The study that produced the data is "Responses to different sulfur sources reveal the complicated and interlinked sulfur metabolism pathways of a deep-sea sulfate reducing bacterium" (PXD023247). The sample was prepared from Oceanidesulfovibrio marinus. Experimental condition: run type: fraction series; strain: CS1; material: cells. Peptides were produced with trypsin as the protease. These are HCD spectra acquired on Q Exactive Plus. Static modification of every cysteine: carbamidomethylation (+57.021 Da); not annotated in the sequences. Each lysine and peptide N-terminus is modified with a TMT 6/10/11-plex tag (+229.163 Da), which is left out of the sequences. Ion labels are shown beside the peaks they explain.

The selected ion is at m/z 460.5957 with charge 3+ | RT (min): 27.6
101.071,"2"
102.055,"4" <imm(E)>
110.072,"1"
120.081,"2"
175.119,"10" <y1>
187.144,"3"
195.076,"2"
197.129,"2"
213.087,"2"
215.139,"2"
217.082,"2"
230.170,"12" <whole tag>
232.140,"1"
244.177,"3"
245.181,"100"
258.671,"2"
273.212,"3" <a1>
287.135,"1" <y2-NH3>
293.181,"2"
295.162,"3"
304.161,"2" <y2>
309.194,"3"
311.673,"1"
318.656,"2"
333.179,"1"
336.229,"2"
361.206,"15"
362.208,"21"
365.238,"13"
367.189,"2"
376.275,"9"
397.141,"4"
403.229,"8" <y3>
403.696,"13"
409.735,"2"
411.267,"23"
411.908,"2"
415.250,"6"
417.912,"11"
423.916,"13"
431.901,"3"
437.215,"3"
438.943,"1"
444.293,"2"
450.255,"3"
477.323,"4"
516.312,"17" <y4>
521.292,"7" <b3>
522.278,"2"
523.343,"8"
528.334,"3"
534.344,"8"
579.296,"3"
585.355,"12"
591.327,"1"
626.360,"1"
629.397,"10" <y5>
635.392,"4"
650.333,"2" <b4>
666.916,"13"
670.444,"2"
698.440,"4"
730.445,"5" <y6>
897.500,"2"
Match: AGYETILVER 0.99
Monoisotopic mass: 1378.7659 Da
Precursor error: -0.5 ppm
Matched intensity: 19%
Bonds covered: 7 of 9
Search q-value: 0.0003
Neutral mass: 1378.765 Da